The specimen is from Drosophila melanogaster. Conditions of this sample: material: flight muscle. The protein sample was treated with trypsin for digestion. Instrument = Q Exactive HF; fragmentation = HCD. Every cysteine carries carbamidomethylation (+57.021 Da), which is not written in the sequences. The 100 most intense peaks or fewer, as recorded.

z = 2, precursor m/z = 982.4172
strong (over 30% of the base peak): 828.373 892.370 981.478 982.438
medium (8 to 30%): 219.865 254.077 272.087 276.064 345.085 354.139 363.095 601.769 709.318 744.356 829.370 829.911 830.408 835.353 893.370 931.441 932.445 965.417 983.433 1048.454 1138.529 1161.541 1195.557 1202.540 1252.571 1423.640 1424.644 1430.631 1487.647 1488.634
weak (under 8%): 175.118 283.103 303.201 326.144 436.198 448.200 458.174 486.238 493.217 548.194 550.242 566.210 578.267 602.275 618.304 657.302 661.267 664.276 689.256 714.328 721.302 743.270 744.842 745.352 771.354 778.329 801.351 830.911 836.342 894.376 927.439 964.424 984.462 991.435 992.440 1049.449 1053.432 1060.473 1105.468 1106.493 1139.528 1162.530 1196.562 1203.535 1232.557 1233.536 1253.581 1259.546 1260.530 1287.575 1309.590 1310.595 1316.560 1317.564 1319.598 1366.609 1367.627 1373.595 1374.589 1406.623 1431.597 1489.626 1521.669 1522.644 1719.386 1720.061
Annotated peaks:
mz,ion
448.200,y4+
618.304,y6+ +AV
931.441,y9+ +PTD
1060.473,y10+ +E
1161.541,y11+ +T
1232.557,y12+ +A
1319.598,y13+ +S
1406.623,y14+ +S
1521.669,y15+ +D
283.103,b3-H2O+
354.139,b4-H2O+
932.445,y9+ 13C
Top candidate: ENGAADSSATEPTDAVDGEK
Certainty: good
Other contenders: nothing close
Modifications: none; Monoisotopic mass: 1962.8290 Da; Intensity explained: 10%; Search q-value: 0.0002; From protein: Anon1A4 (Df31, O16043); Residues: 56-75; Species: Drosophila melanogaster; Precursor neutral mass: 1962.820 Da; Residues the ladder does not order: E1-A5, P12-D14, A15-V16, D17-K20
Likely interfering peptide: DCSLGGGGGPGGVGGGGGGGGGGM(ox)R, 2+, precursor 981.91. Ions: y1+ 175.118, b2+ 276.064, b3+ 363.095, y4+ 436.198, y5+ 493.217, y6+ 550.242, y8+ 664.276, y9+ 721.302, y12+ 892.370, y13+ 991.435, y14+ 1048.454, y17+ 1259.546, y19+ 1373.595